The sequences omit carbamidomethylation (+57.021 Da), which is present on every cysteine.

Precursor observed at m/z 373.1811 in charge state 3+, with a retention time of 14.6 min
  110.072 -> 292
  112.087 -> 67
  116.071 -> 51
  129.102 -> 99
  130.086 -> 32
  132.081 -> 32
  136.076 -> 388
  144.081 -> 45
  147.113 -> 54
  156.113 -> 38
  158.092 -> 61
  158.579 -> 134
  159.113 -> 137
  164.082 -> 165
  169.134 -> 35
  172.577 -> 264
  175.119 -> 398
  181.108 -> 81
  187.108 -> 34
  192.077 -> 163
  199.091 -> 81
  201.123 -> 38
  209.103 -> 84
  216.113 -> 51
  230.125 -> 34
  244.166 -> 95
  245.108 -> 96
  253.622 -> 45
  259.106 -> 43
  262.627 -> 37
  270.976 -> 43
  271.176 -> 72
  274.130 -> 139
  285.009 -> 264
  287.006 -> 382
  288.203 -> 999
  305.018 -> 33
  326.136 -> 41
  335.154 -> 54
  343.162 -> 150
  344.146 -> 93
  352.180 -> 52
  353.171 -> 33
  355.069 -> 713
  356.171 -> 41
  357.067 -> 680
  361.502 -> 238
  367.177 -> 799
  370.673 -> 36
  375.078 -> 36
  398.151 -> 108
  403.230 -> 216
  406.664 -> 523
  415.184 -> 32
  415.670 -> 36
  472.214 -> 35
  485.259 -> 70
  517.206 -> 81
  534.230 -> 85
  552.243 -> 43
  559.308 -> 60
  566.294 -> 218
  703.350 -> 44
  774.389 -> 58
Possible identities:
- DGEIHYS(fo)IR: 0.90
Modifications: formylation on S7
Precursor error: +1.3 ppm
Explained intensity: 45%
Cleavages seen: 5 of 8
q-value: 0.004
Neutral mass: 1116.521 Da
Peak annotations: 288.203 y2 | 367.177 parent-H2O+++ | 406.664 b7-H2O++ | 175.119 y1 | 136.076 immonium Y | 110.072 immonium H | 566.294 y4 | 403.230 y3 | 534.230 b5-H2O | 271.176 y2-NH3 | 112.087 immonium R-NH3 | 158.092 y1-NH3 | 352.180 y5++ | 703.350 y5 | 552.243 b5 | 415.670 b7++ | 472.214 b8++ | 415.184 b4

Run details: The sample was digested using trypsin. Mass spectrometer: Q Exactive HF-X.